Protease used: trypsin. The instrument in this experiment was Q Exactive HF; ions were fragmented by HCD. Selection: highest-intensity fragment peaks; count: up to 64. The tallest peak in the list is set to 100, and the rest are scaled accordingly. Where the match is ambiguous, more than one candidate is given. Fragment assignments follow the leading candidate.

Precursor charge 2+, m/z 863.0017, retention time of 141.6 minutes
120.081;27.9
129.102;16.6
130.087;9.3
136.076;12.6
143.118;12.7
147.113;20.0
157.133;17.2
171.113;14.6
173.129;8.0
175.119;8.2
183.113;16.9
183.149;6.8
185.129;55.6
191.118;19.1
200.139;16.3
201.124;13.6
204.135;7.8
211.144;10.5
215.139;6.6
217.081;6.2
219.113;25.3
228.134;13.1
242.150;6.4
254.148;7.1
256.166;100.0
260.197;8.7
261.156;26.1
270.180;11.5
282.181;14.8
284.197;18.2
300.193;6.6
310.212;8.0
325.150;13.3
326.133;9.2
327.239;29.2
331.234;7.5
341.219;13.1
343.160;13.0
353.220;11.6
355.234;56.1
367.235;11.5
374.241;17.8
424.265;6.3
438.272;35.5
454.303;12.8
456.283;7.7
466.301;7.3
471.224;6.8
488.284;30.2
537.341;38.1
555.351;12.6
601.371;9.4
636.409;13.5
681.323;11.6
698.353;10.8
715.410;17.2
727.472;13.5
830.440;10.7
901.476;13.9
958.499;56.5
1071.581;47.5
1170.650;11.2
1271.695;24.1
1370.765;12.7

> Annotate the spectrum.
  147.113 y1
  204.135 y2
  261.156 y3
  374.241 y4
  488.284 y5
  601.371 y6
  715.410 y7
  830.440 y8
  901.476 y9
  958.499 y10
  1071.581 y11
  1170.650 y12
  1271.695 y13
  1370.765 y14
  185.129 b2
  256.166 b3
  355.234 b4
  454.303 b5
  555.351 b6
  129.102 y1-H2O
  130.087 y1-NH3
  537.341 b6-H2O
  636.409 b7-H2O
  157.133 a2
  327.239 a4
  143.118 AV-CO internal
  171.113 AV internal
  173.129 VT-CO internal
  183.113 VT-H2O internal
  200.139 NL-CO internal
  201.124 VT internal
  228.134 NL internal
  242.150 IGA internal
  270.180 AVV internal
  282.181 VVT-H2O internal
  284.197 LAV internal
  300.193 VVT internal
  341.219 LNL internal
  343.160 DNL internal

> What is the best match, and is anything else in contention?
{"ALAVVTVIGADNLNLGGK": "99%"}